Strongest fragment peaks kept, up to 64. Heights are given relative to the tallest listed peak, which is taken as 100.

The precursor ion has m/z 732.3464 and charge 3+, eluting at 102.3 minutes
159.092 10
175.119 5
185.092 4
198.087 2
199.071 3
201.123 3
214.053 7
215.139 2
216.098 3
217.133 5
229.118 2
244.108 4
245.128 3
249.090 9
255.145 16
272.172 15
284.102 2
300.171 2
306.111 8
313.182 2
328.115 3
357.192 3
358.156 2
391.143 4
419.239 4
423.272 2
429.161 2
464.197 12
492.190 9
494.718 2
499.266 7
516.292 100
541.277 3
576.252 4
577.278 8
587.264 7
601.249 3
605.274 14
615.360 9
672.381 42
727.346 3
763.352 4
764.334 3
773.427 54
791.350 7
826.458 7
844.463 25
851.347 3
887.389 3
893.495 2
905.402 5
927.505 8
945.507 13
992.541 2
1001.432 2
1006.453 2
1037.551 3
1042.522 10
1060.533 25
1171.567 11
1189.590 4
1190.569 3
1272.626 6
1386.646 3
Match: TM[Oxidation]GWLWNTEDTATGVPFPR, probability 0.99
Mods: oxidation on M2; Formula: C99H143N25O30S; Monoisotopic mass: 2194.0153 Da; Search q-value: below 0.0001; Protein match: DUF4776 domain-containing protein (g.10881, A0A1B6GNJ3); Residues: 142-160; Precursor neutral mass: 2194.017 Da; Order taken from the database: T1-M2
Peak identities: 175.119 y1 +R, 272.172 y2 +P, 419.239 y3 +F, 516.292 y4 +P, 615.360 y5 +V, 672.381 y6 +G, 773.427 y7 +T, 844.463 y8 +A, 945.507 y9 +T, 1060.533 y10 +D, 1189.590 y11 +E, 249.090 b2 +TM[Oxidation], 306.111 b3 +G, 492.190 b4 +W, 605.274 b5 +L, 791.350 b6 +W, 905.402 b7 +N, 1006.453 b8 +T, 255.145 y2-NH3, 499.266 y4-NH3, 826.458 y8-H2O, 927.505 y9-H2O, 1042.522 y10-H2O, 1171.567 y11-H2O, 1272.626 y12-H2O, 1386.646 y13-H2O, 185.092 b2-CH4SO, 541.277 b5-CH4SO, 587.264 b5-H2O, 887.389 b7-H2O, 464.197 a4, 577.278 a5, 198.087 internal NT-H2O, 216.098 internal NT, 217.133 internal PF-CO, 244.108 internal GW, 245.128 internal PF, 300.171 internal WL, 357.192 internal GWL, 391.143 internal M[Oxidation]GW, 159.092 immonium W

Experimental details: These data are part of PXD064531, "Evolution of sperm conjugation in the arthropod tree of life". Sample conditions: organism: Cuerna striata; material: spermatostyles (pooled from several males); extract: SDS-PAGE gel slice, in-gel tryptic digest; fraction: gel slice 2. The digest was prepared with trypsin. Spectra were acquired on Orbitrap Fusion Lumos.